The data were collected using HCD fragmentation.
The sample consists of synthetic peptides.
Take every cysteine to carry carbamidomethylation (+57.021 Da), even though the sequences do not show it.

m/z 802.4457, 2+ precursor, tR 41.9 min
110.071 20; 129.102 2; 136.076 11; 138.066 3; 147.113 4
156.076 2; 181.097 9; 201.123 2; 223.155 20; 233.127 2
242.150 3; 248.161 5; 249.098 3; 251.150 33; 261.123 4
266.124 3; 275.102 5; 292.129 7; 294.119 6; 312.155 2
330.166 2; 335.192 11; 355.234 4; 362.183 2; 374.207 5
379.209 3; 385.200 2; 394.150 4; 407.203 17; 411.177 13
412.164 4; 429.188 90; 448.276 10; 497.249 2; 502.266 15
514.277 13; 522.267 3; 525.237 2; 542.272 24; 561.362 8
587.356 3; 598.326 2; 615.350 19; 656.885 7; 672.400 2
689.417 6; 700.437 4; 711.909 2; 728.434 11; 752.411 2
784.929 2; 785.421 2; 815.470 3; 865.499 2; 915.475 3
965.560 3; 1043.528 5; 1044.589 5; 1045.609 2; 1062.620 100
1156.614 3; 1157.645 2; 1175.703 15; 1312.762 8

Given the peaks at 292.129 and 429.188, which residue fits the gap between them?
It works out to 137.059, which fits histidine (H) (residue mass 137.059).

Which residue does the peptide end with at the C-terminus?
Lysine [K].

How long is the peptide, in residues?
13 amino acid residues.

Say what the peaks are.
y(1) at 147.113, y(2) at 248.161, y(3) at 335.192, y(4) at 448.276, y(5) at 561.362, y(6) at 689.417, y(8) at 965.560, y(9) at 1062.620, y(10) at 1175.703, y(11) at 1312.762, y(11)++ at 656.885, b(2) at 292.129, b(3) at 429.188, b(4) at 542.272, b(7) at 915.475, b(8) at 1043.528, b(8)++ at 522.267, b(9) at 1156.614, y(1)-H2O at 129.102, y(12)-H2O++ at 711.909, b(2)-NH3 at 275.102, b(3)-H2O at 411.177, b(3)-NH3 at 412.164, a(4) at 514.277, LS internal at 201.123, HL-CO internal at 223.155, PY-CO internal at 233.127, IQ internal at 242.150, HL internal at 251.150, PY internal at 261.123, QH internal at 266.124, IQI internal at 355.234, LPY internal at 374.207, QHL internal at 379.209, PYIQ internal at 502.266, PYIQI internal at 615.350, PYIQIL internal at 728.434, immonium H at 110.071, immonium Y at 136.076

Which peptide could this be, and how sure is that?
YQHLPYIQILSTK (prob. 99%)

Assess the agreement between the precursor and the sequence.
From the calculated m/z, 802.4458, an error of -0.1 ppm follows.

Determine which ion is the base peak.
Identity of m/z 1062.620: y(9) - the last 9 residues (PYIQILSTK), charge 1+.